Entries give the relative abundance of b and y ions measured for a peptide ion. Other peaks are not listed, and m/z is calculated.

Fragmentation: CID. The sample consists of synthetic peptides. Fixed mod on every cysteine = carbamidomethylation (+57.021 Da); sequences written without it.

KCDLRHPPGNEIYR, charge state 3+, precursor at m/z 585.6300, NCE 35
```
175.119: 20 "y1"
289.133: 20 "b2"
404.160: 90 "b3"
405.706: 80 "b6++"
424.717: 150 "y7++"
451.266: 70 "y3"
454.232: 100 "b7++"
473.243: 760 "y8++"
502.758: 30 "b8++"
517.244: 30 "b4"
531.269: 50 "b9++"
541.773: 60 "y9++"
580.309: 130 "y4"
619.823: 40 "y10++"
652.812: 40 "b11++"
673.345: 50 "b5"
676.365: 360 "y11++"
694.352: 20 "y5"
709.354: 30 "b12++"
733.879: 250 "y12++"
751.373: 70 "y6"
790.886: 90 "b13++"
810.404: 330 "b6"
813.894: 1000 "y13++"
848.426: 180 "y7"
945.479: 100 "y8"
1082.538: 20 "y9"
```

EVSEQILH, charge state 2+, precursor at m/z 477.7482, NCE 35
```
156.077: 140 "y1"
229.118: 110 "b2"
269.161: 490 "y2"
316.150: 10 "b3"
320.177: 30 "y5++"
363.693: 1000 "y6++"
382.245: 600 "y3"
413.227: 30 "y7++"
445.193: 510 "b4"
510.303: 750 "y4"
639.346: 180 "y5"
726.378: 520 "y6"
799.420: 20 "b7"
```

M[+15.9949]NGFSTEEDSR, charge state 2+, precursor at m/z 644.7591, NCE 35
```
262.086: 175 "b2"
319.107: 111 "b3"
377.178: 111 "y3"
466.175: 206 "b4"
506.221: 190 "y4"
553.208: 48 "b5"
635.263: 1000 "y5"
736.311: 270 "y6"
783.298: 32 "b7"
823.343: 714 "y7"
912.340: 48 "b8"
970.411: 190 "y8"
1027.367: 302 "b9"
1141.476: 32 "y10"
```

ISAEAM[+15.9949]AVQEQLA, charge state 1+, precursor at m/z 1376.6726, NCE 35
```
588.299: 20 "y5"
619.276: 10 "b6"
687.367: 20 "y6"
690.313: 40 "b7"
758.404: 20 "y7"
789.381: 160 "b8"
905.440: 30 "y8"
917.440: 140 "b9"
976.477: 40 "y9"
1046.482: 250 "b10"
1105.519: 20 "y10"
1174.541: 460 "b11"
1176.557: 60 "y11"
1287.625: 1000 "b12"
```

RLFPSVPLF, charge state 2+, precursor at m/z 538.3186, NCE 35
```
166.086: 30 "y1"
279.170: 10 "y2"
376.223: 780 "y3"
399.237: 130 "b7++"
417.261: 60 "b3"
455.779: 110 "b8++"
475.292: 10 "y4"
659.376: 60 "y6"
700.414: 1000 "b6"
910.551: 150 "b8"
```

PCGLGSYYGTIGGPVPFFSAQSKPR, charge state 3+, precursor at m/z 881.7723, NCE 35
```
258.091: 20 "b2"
272.172: 40 "y2"
315.112: 50 "b3"
387.217: 20 "y7++"
400.267: 70 "y3"
428.196: 80 "b4"
460.751: 30 "y8++"
485.218: 40 "b5"
487.299: 50 "y4"
534.285: 30 "y9++"
572.250: 50 "b6"
582.812: 720 "y10++"
615.357: 60 "y5"
632.346: 20 "y11++"
680.872: 140 "y12++"
686.394: 80 "y6"
709.383: 180 "y13++"
735.313: 100 "b7"
737.894: 410 "y14++"
773.426: 200 "y7"
794.436: 130 "y15++"
844.960: 160 "y16++"
873.470: 160 "y17++"
898.376: 80 "b8"
920.495: 200 "y8"
955.002: 250 "y18++"
955.398: 330 "b9"
1036.534: 220 "y19++"
1056.446: 90 "b10"
1067.563: 90 "y9"
1080.050: 220 "y20++"
1108.560: 670 "y21++"
1164.616: 1000 "y10"
1165.102: 650 "y22++"
1169.530: 130 "b11"
1186.573: 20 "b23++"
1193.613: 710 "y23++"
1226.551: 70 "b12"
1235.099: 40 "b24++"
1263.684: 30 "y11"
1273.628: 150 "y24++"
1283.573: 110 "b13"
1360.737: 90 "y12"
1417.759: 50 "y13"
1474.780: 90 "y14"
1479.694: 180 "b15"
1723.815: 10 "b17"
```

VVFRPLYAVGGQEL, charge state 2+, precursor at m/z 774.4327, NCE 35
```
261.145: 20 "y2"
389.203: 10 "y3"
446.225: 20 "y4"
502.314: 140 "b4"
503.246: 280 "y5"
523.313: 20 "b9++"
551.824: 30 "b10++"
580.335: 40 "b11++"
602.314: 200 "y6"
644.364: 90 "b12++"
673.352: 240 "y7"
675.364: 200 "y12++"
708.885: 960 "b13++"
712.450: 160 "b6"
724.898: 20 "y13++"
836.415: 130 "y8"
875.514: 340 "b7"
946.551: 300 "b8"
1045.619: 1000 "b9"
1046.552: 540 "y10"
1102.641: 110 "b10"
1159.662: 60 "b11"
1202.653: 40 "y11"
1287.721: 160 "b12"
1349.721: 20 "y12"
```

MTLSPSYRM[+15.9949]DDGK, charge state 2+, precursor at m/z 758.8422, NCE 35
```
233.095: 23 "b2"
319.161: 273 "y3"
346.180: 45 "b3"
369.166: 23 "y6++"
433.212: 159 "b4"
434.188: 45 "y4"
530.264: 45 "b5"
542.740: 250 "y9++"
581.224: 45 "y5"
586.256: 250 "y10++"
599.765: 23 "b10++"
617.296: 45 "b6"
642.798: 205 "y11++"
657.279: 68 "b11++"
685.789: 91 "b12++"
693.322: 477 "y12++"
737.325: 182 "y6"
900.388: 45 "y7"
936.461: 23 "b8"
987.420: 68 "y8"
1083.496: 23 "b9"
1084.473: 682 "y9"
1171.505: 159 "y10"
1198.523: 455 "b10"
1284.589: 45 "y11"
1313.550: 1000 "b11"
1370.572: 68 "b12"
```

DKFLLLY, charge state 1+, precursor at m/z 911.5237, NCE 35
```
391.198: 20 "b3"
504.282: 90 "b4"
617.366: 380 "b5"
668.402: 10 "y5"
730.450: 1000 "b6"
796.497: 20 "y6"
```

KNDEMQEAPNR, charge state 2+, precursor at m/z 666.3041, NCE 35
```
243.145: 95 "b2"
358.172: 190 "b3"
386.215: 667 "y3"
438.182: 143 "b7++"
457.252: 1000 "y4"
487.215: 95 "b4"
522.227: 190 "b9++"
545.235: 95 "y9++"
579.248: 95 "b10++"
586.294: 381 "y5"
602.257: 428 "y10++"
618.255: 428 "b5"
714.353: 476 "y6"
746.314: 48 "b6"
845.393: 571 "y7"
875.356: 476 "b7"
946.393: 381 "b8"
974.436: 428 "y8"
1089.463: 428 "y9"
1203.506: 1000 "y10"
```

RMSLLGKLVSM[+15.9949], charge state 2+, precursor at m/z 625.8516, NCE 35
```
253.085: 792 "y2"
352.154: 167 "y3"
450.278: 375 "b8++"
465.238: 292 "y4"
488.265: 250 "b4"
499.813: 583 "b9++"
543.329: 375 "b10++"
593.333: 500 "y5"
601.349: 875 "b5"
650.354: 208 "y6"
658.370: 250 "b6"
763.438: 83 "y7"
786.465: 875 "b7"
899.549: 542 "b8"
998.618: 1000 "b9"
1085.650: 333 "b10"
```

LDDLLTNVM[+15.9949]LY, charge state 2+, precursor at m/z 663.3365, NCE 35
```
295.165: 200 "y2"
442.201: 200 "y3"
457.229: 200 "b4"
541.269: 267 "y4"
570.313: 667 "b5"
655.312: 400 "y5"
671.361: 67 "b6"
756.360: 1000 "y6"
785.404: 200 "b7"
869.444: 133 "y7"
884.472: 200 "b8"
1031.508: 267 "b9"
1144.592: 333 "b10"
```

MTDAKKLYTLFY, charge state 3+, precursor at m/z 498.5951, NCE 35
```
182.081: 140 "y1"
233.095: 20 "b2"
329.150: 50 "y2"
348.122: 10 "b3"
419.159: 10 "b4"
476.252: 10 "b8++"
573.832: 10 "y9++"
583.318: 100 "b10++"
631.345: 60 "y10++"
656.852: 1000 "b11++"
681.869: 80 "y11++"
```